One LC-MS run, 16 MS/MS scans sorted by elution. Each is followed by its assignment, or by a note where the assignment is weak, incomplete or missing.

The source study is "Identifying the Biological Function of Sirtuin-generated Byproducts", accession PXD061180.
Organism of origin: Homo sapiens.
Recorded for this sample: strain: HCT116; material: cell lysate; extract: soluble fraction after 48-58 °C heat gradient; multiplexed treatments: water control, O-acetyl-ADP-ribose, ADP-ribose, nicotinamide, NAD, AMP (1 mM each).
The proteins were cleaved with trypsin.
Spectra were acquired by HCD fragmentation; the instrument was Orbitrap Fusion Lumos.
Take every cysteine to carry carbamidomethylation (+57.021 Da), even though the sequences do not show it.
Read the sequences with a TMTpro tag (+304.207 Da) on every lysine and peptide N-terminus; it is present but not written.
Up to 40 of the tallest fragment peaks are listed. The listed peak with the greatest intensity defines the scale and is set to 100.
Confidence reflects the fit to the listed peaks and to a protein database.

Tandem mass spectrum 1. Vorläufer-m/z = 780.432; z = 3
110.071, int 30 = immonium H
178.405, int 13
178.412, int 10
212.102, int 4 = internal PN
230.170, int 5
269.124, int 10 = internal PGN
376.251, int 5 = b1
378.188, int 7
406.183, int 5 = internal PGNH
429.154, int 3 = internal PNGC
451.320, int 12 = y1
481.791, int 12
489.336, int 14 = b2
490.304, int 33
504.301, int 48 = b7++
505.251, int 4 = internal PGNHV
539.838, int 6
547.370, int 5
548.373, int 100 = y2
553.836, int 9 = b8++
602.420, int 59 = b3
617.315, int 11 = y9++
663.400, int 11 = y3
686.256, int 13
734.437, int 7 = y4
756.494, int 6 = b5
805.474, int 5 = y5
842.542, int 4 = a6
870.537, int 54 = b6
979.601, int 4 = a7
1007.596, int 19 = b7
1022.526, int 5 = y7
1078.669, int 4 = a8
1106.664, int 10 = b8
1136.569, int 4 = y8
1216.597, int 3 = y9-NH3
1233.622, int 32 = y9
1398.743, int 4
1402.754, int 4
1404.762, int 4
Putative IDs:
1. ALLPGNHVPNGCAADPK: 99%
Modifications: only the fixed ones
Neutral mass: 2338.274 Da
Order taken from the database: P4-G5, G11-C12

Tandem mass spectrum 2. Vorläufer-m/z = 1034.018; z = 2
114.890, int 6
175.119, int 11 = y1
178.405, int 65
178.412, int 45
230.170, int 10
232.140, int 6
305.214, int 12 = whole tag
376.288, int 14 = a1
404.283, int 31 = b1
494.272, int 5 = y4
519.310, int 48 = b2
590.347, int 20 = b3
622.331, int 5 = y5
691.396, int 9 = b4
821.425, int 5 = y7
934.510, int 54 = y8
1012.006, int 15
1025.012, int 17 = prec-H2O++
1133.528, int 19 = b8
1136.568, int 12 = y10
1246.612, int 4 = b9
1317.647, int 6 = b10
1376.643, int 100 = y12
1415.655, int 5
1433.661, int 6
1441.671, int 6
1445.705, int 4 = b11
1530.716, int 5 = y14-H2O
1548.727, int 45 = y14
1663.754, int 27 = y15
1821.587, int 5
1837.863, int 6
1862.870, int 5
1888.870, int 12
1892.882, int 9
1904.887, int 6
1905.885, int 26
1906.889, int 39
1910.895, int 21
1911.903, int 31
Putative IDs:
1. VDATE(-18.01)ESDLAQQYGVR: 40%
2. VDATEE(-18.01)SDLAQQYGVR: 40%
The site of the modification is ambiguous.
Neutral mass: 2066.021 Da

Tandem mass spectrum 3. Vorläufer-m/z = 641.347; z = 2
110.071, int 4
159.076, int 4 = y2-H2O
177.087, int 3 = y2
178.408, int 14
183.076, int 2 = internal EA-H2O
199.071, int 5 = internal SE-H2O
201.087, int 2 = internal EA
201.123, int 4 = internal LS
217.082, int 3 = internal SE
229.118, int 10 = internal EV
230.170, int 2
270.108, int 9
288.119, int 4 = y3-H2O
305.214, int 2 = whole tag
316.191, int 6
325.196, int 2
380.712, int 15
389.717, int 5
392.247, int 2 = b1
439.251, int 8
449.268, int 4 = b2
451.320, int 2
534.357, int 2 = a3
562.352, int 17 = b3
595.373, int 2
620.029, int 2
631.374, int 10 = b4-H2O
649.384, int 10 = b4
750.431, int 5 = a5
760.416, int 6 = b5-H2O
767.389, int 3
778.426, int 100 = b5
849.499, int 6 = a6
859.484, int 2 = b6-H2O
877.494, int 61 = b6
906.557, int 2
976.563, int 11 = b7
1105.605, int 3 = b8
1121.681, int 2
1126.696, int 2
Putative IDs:
1. SGLSEVVEAS: 99%
Modifications: only the fixed ones
Neutral mass: 1280.679 Da
Order taken from the database: A9-S10

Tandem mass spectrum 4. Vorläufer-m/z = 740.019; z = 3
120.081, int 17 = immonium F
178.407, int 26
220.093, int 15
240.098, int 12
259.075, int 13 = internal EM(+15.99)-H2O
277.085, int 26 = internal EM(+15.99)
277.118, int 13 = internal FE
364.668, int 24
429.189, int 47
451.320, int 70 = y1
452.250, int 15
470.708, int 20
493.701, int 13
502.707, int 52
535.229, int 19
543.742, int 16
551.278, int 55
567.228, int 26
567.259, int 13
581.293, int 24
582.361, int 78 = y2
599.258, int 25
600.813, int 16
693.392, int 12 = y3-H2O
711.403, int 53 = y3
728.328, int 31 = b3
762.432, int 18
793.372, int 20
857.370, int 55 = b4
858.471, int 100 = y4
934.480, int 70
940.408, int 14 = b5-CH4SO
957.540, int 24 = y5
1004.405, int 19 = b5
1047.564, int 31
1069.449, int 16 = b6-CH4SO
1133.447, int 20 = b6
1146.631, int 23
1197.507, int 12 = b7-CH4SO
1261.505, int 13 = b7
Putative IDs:
1. M(+31.99)EMEM(+15.99)EQVFEMK: 60%
2. MEM(+31.99)EM(+15.99)EQVFEMK: 30%
The site of the modification is ambiguous.
Neutral mass: 2217.035 Da

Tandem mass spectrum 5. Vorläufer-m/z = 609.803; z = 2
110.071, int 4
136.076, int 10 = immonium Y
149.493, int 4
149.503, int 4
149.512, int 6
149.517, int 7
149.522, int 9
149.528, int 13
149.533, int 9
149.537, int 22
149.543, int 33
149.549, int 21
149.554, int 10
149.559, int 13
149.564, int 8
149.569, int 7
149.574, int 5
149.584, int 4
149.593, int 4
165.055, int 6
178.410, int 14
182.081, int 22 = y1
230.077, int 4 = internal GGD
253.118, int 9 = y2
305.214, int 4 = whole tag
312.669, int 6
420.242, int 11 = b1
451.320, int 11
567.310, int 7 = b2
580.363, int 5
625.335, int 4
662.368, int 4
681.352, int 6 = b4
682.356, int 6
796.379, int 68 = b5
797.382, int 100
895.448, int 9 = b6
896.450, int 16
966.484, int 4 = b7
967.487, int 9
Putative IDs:
1. DFGGDVAAY: 99%
Modifications: only the fixed ones
Neutral mass: 1217.591 Da
Order taken from the database: none

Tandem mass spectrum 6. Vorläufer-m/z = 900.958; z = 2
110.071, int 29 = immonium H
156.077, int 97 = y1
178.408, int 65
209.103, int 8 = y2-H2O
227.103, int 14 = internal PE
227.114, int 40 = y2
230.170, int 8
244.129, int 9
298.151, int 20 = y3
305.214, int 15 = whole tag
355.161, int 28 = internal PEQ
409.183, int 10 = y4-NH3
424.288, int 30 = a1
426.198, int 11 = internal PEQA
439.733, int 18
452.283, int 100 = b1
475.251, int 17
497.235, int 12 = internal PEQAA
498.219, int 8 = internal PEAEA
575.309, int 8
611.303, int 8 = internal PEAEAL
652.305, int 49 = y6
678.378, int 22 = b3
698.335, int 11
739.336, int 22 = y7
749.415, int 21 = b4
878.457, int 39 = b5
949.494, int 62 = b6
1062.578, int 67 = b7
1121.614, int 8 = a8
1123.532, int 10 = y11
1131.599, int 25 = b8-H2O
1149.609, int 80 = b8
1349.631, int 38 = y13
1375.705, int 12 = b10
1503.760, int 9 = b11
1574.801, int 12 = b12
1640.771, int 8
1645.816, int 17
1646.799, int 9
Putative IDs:
1. FPEAEALSPEQAAH: 99%
Modifications: only the fixed ones
Neutral mass: 1799.901 Da
Order taken from the database: P2-E3, P9-E10

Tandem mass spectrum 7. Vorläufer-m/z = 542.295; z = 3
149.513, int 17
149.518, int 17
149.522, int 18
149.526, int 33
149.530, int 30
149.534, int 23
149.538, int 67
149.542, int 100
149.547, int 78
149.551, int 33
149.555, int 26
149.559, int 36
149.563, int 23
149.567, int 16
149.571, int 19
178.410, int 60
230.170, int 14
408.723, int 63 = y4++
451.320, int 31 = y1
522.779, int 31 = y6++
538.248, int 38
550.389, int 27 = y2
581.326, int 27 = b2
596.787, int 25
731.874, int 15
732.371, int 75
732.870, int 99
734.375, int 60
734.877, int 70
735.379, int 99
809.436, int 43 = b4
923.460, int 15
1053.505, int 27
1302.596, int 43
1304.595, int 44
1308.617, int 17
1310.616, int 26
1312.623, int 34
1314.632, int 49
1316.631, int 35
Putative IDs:
1. FELDEDVK plus a sodium ion in place of a proton (+21.982 Da), site not determined: 40%
Neutral mass: 1623.863 Da

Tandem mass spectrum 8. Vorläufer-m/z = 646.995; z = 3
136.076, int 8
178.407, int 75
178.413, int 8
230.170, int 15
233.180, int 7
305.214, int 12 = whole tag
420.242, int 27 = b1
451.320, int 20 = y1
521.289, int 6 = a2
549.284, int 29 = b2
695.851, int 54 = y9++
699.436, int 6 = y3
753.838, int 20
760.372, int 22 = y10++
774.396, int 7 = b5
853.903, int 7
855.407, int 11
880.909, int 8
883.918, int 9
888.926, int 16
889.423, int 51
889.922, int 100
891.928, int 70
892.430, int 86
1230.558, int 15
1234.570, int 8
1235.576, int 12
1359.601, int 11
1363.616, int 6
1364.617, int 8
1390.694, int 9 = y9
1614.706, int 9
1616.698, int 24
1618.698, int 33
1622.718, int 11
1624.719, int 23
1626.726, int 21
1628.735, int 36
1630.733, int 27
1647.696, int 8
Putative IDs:
1. DEPGAWEETFK and a sodium ion in place of a proton (+21.982 Da), position not fixed by the fragments: 90%
Neutral mass: 1937.963 Da

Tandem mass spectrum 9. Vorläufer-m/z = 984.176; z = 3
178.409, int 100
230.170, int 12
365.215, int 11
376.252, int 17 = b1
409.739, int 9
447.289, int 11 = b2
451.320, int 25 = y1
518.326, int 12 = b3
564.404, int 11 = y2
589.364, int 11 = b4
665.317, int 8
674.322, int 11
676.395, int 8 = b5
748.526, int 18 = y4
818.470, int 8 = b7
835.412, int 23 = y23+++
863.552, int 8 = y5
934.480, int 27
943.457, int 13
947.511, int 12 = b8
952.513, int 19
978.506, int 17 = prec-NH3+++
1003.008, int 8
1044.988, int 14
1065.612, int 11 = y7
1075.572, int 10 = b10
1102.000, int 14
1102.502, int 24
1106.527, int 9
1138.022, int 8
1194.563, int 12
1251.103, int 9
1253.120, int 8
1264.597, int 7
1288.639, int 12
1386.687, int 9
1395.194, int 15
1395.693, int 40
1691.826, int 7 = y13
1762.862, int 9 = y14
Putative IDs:
1. AAAASAAEAGIATTGTEDSDDALLK and a sodium ion in place of a proton (+21.982 Da), position not fixed by the fragments: 90%
Neutral mass: 2949.506 Da

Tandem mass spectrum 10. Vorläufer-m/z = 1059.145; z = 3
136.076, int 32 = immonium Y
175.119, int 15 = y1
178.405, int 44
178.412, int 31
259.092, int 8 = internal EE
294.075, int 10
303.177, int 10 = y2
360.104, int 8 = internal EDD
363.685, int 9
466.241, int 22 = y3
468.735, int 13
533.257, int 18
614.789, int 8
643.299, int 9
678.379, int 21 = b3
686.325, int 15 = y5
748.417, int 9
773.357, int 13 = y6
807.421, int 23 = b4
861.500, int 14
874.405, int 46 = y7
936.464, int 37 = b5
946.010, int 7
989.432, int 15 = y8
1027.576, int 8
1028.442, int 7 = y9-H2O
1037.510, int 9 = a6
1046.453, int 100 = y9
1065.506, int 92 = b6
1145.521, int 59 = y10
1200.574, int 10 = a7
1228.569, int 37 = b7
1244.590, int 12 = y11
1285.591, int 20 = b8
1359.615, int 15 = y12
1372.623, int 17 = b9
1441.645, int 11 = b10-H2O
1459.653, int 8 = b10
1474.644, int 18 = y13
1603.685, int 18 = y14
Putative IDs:
1. Q(-17.03)VYEEEYGSSLEDDVVGDTSGYYQR: 70%
Neutral mass: 3174.413 Da

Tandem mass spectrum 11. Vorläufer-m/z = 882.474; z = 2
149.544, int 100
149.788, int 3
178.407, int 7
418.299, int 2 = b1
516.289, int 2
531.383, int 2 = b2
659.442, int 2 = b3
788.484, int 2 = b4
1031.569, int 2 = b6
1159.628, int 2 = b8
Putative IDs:
1. IIQEQDAGLDALSS: 90%
Modifications: only the fixed ones
Neutral mass: 1762.933 Da
Order taken from the database: Q5-D6, A7-G8, L9-S14

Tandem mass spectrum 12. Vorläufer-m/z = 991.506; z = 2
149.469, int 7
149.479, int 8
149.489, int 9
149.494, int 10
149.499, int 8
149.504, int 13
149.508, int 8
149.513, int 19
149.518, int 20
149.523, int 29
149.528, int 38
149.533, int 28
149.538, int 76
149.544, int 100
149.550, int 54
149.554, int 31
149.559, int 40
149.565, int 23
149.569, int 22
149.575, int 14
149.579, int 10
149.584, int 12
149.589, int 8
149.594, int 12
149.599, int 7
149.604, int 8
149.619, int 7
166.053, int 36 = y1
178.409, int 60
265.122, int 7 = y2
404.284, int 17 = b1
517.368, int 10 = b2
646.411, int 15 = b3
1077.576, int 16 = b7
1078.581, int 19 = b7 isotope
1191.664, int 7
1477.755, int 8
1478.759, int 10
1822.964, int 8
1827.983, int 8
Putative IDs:
1. VIESTQDLGNDLAGVM(+15.99): 80%
Neutral mass: 1980.997 Da

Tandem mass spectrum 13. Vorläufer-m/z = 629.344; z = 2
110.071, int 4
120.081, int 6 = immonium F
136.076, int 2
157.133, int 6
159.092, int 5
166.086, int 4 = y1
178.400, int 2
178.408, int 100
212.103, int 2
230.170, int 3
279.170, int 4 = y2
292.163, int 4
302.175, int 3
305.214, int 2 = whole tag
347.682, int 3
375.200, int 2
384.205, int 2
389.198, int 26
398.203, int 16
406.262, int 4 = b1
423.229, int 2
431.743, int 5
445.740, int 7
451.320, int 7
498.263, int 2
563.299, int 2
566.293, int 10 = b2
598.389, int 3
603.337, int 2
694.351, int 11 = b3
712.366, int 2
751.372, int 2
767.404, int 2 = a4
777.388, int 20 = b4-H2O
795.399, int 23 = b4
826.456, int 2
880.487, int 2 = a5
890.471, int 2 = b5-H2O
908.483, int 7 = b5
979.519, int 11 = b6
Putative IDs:
1. TCQTIALF: 99%
Modifications: only the fixed ones
Neutral mass: 1256.673 Da
Order taken from the database: none

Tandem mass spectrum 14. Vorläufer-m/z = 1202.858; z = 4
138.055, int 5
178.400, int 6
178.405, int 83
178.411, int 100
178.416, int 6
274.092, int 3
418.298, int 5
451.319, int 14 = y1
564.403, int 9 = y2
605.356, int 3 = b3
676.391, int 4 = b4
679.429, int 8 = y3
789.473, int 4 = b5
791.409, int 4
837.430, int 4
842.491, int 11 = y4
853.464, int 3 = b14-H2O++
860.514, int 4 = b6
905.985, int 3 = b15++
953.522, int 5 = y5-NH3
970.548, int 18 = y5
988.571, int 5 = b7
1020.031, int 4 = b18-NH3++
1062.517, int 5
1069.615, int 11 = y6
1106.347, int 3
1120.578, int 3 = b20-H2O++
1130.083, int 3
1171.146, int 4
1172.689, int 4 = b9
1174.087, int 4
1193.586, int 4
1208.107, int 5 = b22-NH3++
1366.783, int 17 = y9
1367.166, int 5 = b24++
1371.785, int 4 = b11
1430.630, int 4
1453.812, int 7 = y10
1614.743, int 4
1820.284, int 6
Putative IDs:
1. TAQALAQLAAQHSQSGSTTTSSWDM(+15.99)GSTTQSPSLVQYDLK isolated at M+1: 85%
Modifications: oxidation on M25
Neutral mass: 4807.403 Da (M+1 peak)
Order taken from the database: T1-Q3, L8-A9, A10-Q11, H12-S15, G16-D24, M25-Q30, P32-L34

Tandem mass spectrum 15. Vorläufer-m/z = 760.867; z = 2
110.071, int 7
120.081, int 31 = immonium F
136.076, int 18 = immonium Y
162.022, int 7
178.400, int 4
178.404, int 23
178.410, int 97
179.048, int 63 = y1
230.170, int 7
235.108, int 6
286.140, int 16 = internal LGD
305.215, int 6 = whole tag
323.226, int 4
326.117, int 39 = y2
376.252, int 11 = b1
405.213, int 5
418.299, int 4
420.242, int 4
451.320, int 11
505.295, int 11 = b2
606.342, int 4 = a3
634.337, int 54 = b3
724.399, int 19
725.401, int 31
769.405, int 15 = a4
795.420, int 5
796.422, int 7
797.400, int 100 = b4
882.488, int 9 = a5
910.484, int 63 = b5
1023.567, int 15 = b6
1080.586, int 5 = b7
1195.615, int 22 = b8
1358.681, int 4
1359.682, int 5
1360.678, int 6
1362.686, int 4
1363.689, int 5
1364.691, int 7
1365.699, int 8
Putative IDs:
1. AEEYILGDFC: 99%
Modifications: only the fixed ones
Neutral mass: 1519.719 Da
Order taken from the database: none

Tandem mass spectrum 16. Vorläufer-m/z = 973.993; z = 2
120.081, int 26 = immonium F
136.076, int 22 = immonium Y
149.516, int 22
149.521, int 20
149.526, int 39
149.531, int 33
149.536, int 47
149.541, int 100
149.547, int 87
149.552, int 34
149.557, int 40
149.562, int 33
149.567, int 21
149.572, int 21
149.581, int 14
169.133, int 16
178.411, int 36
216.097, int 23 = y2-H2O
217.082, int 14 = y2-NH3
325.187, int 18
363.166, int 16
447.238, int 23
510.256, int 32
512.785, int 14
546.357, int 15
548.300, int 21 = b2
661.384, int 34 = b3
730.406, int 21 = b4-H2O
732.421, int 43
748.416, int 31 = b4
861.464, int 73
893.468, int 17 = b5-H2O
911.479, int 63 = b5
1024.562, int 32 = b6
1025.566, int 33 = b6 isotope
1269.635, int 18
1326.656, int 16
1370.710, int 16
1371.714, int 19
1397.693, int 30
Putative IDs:
1. NEISYIEDGAFLGQS: 65%
Neutral mass: 1945.971 Da